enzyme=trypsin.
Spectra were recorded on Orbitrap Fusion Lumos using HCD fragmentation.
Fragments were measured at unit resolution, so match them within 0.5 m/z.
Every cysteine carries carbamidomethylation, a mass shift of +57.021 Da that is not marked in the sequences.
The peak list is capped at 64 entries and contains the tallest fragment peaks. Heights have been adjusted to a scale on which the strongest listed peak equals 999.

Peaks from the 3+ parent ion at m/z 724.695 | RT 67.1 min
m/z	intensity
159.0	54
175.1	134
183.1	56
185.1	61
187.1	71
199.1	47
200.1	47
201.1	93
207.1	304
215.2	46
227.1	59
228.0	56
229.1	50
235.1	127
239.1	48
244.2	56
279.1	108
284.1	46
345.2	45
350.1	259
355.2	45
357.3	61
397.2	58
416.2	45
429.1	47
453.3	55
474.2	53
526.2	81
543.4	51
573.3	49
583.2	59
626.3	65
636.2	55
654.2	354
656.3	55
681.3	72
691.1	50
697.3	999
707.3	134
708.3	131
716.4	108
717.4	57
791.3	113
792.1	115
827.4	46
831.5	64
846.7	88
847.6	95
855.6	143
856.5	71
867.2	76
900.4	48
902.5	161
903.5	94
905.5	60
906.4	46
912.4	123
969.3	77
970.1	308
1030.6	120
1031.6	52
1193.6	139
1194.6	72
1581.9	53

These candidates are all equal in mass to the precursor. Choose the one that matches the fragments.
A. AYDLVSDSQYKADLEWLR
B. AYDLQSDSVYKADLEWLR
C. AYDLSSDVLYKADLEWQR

Final answer: B, AYDLQSDSVYKADLEWLR. Match counts for b and y ions: 14 for A, 16 for B and 7 for C.

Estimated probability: 99%
Explained peaks:
m/z 159.0: immonium W
m/z 175.1: y1
m/z 207.1: a2
m/z 235.1: b2
m/z 350.1: b3
m/z 416.2: y6^2
m/z 474.2: y3
m/z 573.3: b5-H2O
m/z 681.3: y11-H2O^2
m/z 716.4: y5
m/z 717.4: y5 13C
m/z 791.3: y13^2
m/z 831.5: y6
m/z 846.7: y14-H2O^2 or y14-NH3^2
m/z 855.6: y14^2
m/z 902.5: y7
m/z 903.5: y7 13C
m/z 912.4: y15^2
m/z 1030.6: y8
m/z 1031.6: y8 13C
m/z 1193.6: y9
m/z 1194.6: y9 13C
m/z 1581.9: y13